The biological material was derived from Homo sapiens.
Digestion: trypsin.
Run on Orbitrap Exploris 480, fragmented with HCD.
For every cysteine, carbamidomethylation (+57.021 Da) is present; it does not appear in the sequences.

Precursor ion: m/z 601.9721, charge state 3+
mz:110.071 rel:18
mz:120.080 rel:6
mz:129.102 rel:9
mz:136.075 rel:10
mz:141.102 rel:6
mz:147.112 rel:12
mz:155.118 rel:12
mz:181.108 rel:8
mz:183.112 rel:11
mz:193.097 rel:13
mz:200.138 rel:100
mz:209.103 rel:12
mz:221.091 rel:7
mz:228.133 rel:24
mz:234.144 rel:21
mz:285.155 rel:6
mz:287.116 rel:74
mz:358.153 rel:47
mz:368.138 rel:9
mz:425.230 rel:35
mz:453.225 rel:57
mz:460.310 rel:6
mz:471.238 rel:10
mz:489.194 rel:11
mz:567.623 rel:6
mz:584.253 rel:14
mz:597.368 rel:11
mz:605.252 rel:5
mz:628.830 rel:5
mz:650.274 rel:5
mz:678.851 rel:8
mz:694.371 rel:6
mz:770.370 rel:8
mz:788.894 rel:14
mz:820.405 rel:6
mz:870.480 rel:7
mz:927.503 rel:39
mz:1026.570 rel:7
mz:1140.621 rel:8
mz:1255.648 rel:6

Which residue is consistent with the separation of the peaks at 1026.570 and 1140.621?
Between the peaks lies a gap of 114.051, matching asparagine (N), for which the residue mass is 114.043.

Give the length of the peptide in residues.
Number of residues: 16.

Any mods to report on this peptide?
None to report.

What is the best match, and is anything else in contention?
{"NIGYTDNVGCIHLISK": 0.99}

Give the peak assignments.
y1 at 147.112, y2 at 234.144, y4 at 460.310, y5 at 597.368, y7 at 870.480, y8 at 927.503, y9 at 1026.570, y10 at 1140.621, y11 at 1255.648, y12(2+) at 678.851, y14(2+) at 788.894, b2 at 228.133, b3 at 285.155, y1-18 at 129.102, b15-18(2+) at 820.405, a2 at 200.138, int(GY-28) at 193.097, int(GY) at 221.091, imm(H) at 110.071, imm(Y) at 136.075

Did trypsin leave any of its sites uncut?
None.